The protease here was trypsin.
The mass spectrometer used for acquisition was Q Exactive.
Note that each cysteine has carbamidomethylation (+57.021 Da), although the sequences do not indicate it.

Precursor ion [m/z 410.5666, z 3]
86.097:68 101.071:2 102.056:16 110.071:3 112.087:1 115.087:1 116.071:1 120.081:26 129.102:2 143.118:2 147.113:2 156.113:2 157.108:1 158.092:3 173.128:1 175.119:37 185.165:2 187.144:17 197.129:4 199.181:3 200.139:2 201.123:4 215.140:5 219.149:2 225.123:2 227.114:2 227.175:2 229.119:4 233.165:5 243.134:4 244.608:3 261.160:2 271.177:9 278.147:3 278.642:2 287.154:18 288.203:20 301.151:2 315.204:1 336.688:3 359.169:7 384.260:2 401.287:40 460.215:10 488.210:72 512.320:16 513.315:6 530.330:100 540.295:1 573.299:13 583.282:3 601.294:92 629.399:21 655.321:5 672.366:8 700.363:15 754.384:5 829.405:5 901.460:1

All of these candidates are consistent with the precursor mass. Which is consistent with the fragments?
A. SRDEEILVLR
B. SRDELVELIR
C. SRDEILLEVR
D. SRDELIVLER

Option: B; peptide: SRDELVELIR. Series b and y, matched ions: 5 for A, 13 for B, 8 for C and 8 for D.

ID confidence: 0.99
Peak annotations:
530.330  y4
601.294  b5
488.210  b4
86.097  immonium L/I
401.287  y3
175.119  y1
629.399  y5
288.203  y2
512.320  y4-H2O
102.056  immonium E
700.363  b6
573.299  a5
460.215  a4
271.177  y2-NH3
672.366  a6
359.169  b3
513.315  y4-H2O iso1
829.405  b7
215.140  int(EL-CO)
201.123  int(VE-CO)
229.119  int(VE)
243.134  int(EL)
199.181  int(LI-CO)
583.282  b5-H2O
244.608  b4²⁺
158.092  y1-NH3
301.151  b5²⁺
227.175  int(LI)
384.260  y3-NH3
227.114  b2-NH3
225.123  int(EL-H2O)
315.204  y5²⁺
112.087  immonium R-NH3
157.108  y1-H2O